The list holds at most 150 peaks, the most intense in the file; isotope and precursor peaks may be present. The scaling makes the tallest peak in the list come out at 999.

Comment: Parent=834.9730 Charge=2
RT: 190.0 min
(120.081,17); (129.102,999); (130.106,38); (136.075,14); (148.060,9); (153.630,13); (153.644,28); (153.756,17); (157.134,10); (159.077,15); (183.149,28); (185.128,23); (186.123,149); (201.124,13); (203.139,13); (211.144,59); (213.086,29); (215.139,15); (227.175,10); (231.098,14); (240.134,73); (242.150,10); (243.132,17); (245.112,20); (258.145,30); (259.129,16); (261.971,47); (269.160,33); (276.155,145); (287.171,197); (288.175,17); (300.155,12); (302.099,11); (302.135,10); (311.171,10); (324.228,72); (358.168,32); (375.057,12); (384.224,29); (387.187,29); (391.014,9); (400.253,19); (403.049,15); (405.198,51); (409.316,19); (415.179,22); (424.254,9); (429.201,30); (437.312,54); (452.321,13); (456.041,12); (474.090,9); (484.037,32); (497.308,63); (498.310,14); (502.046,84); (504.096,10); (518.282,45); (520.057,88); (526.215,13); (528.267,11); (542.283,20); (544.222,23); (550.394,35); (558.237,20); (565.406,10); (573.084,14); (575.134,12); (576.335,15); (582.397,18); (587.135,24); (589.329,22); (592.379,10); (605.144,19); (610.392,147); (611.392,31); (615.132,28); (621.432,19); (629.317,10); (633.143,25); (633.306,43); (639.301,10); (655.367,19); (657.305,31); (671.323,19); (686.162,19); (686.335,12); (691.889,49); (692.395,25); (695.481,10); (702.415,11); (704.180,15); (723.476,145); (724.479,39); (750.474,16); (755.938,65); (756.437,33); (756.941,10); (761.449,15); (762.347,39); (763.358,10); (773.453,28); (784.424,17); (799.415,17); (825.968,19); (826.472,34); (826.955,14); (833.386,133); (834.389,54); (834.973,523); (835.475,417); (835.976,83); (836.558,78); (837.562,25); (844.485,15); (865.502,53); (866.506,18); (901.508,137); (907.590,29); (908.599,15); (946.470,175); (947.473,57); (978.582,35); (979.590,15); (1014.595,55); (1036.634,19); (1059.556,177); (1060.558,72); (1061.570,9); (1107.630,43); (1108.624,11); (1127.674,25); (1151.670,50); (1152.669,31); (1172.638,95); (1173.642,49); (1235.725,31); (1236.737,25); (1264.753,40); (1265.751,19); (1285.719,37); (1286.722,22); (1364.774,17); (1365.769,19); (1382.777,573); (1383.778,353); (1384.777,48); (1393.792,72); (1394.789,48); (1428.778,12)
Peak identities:
ion	m/z
y1+	148.060
IA-CO internal	157.134
b2+	159.077
PL-CO internal	183.149
IA internal	185.128
GK internal	186.123
PL internal	211.144
IE-CO internal	215.139
LL internal	227.175
IE internal	243.132
y2-H2O+	258.145
y2-NH3+	259.129
b3-H2O+	269.160
y2+	276.155
b3+	287.171
b3+ M+1	288.175
PLL internal	324.228
b4+	384.224
y3-H2O+	387.187
y3+	405.198
PLLI internal	437.312
KPLL internal	452.321
b5+	497.308
b5+ M+1	498.310
y4+	518.282
PLLII internal	550.394
b11++	576.335
a6+	582.397
b6-H2O+	592.379
b6+	610.392
b6+ M+1	611.392
PLLIIA internal	621.432
y5+	633.306
y12++	691.889
y12++ M+1	692.395
a7+	695.481
b7+	723.476
b7+ M+1	724.479
y13++	755.938
y13++ M+1	756.437
y13++ M+2	756.941
b14++	761.449
y6+	762.347
p-H2O++	825.968
p-H2O++ M+1	826.472
p++	834.973
p++ M+1	835.475
p++ M+2	835.976
b9+	907.590
b9+ M+1	908.599
y8+	946.470
y8+ M+1	947.473
b10+	1036.634
y9+	1059.556
y9+ M+1	1060.558
y9+ M+2	1061.570
b11+	1151.670
b11+ M+1	1152.669
y10+	1172.638
y10+ M+1	1173.642
b12+	1264.753
b12+ M+1	1265.751
y11+	1285.719
y11+ M+1	1286.722
y12-H2O+	1364.774
y12-H2O+ M+1	1365.769
y12+	1382.777
y12+ M+1	1383.778
y12+ M+2	1384.777
b13+	1393.792
b13+ M+1	1394.789
Candidate sequences:
* TGKPLLIIAEDIEKE (confidence 0.99)
PTMs: none; Elemental formula: C75H129N17O25; Theoretical neutral mass: 1667.9346 Da; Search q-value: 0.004; Neutral mass: 1667.931 Da; Cleavage: one end was not made by the enzyme

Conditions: Protein digestion was performed with trypsin. Instrument: Q Exactive; fragmentation: HCD.